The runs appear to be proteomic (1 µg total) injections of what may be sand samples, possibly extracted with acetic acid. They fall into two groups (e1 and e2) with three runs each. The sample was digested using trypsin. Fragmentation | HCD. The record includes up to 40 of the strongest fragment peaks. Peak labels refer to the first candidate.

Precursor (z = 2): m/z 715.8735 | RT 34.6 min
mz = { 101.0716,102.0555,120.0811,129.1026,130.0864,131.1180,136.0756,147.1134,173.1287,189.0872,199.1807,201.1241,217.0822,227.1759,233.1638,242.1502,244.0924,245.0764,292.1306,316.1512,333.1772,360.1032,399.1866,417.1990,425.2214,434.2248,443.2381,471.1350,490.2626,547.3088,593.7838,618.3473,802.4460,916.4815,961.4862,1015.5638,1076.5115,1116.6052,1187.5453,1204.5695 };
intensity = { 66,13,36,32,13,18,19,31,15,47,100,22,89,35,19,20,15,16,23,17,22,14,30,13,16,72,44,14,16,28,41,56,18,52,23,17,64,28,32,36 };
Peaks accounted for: 101.0716: Imm-Q | 102.0555: Imm-E | 129.1026: y1-H2O | 130.0864: y1-NH3 | 147.1134: y1 | 199.1807: a2 | 217.0822: internal DE-CO | 227.1759: b2 | 242.1502: internal LQ | 244.0924: internal QD | 245.0764: internal DE | 316.1512: y3-NH3 | 333.1772: y3 | 360.1032: internal DDE | 417.1990: y4-NH3 | 434.2248: y4 | 547.3088: y5 | 593.7838: y11-H2O^2+ | 618.3473: y6 | 961.4862: y9 | 1076.5115: y10 | 1187.5453: y11-NH3 | 1204.5695: y11
ID: ILQDDEVAITGEK - very strong
PTMs: none
Formula: C61H103N15O24
Theoretical neutral mass: 1429.7300 Da
Error: +1.7 ppm
Cleavages seen: 8 of 12
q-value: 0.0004
Neutral mass: 1429.732 Da
Specificity: one end was not made by the enzyme
Order not shown by the fragments: D5-V7, G11-E12